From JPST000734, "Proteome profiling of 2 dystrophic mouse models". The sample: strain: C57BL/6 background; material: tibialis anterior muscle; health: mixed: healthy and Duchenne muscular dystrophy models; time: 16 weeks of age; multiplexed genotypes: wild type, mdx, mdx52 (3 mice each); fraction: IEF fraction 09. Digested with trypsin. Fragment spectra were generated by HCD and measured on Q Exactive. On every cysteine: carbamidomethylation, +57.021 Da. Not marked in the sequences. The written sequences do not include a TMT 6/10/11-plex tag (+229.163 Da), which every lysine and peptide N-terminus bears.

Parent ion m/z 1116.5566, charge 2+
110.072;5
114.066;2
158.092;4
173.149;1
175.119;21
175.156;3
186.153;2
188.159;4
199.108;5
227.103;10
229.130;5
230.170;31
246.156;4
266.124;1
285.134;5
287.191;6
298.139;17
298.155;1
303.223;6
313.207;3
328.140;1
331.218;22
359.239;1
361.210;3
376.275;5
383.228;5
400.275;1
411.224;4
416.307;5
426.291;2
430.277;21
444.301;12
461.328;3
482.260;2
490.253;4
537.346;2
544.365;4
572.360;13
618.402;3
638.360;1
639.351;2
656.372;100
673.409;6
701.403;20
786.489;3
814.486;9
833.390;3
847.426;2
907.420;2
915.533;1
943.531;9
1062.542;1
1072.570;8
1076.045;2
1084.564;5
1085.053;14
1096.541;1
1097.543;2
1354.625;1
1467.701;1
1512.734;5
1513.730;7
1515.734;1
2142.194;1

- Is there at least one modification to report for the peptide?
  Yes. Modification(s): oxidation on M8.

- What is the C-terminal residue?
  Arginine (R).

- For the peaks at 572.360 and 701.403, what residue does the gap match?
  The two peaks differ by 129.043; this matches glutamate (E), residue mass 129.043.

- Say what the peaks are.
  y1 175.119
y2 246.156
y3 359.239
y4 430.277
y6 656.372
b1 331.218
b2 444.301
b3 572.360
b4 701.403
b5 814.486
b6 943.531
b7 1072.570
y1-NH3 158.092
y2-NH3 229.130
y6-H2O 638.360
y6-NH3 639.351
y10-CH4SO 1096.541
y12-CH4SO 1354.625
y13-CH4SO 1467.701
b2-H2O 426.291
b11-CH4SO 1512.734
a1 303.223
a2 416.307
a3 544.365
a4 673.409
a5 786.489
a6 915.533
int. PE-CO 199.108
int. PE 227.103
int. PEA 298.139
int. PEAI 411.224
int. PEAIA 482.260
whole tag 230.170
y10-CH4SO M+1 1097.543
b11-CH4SO M+1 1513.730

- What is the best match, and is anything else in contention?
  TLQELEEM(ox)QNDPEAIAR
Probability correct: 99%
Close rivals: none

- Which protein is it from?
  Vacuolar protein sorting-associated protein 37C (Vps37c, Q8R105), residues 8 to 24.

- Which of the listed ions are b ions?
  b1, b2, b3, b4, b5, b6 and b7.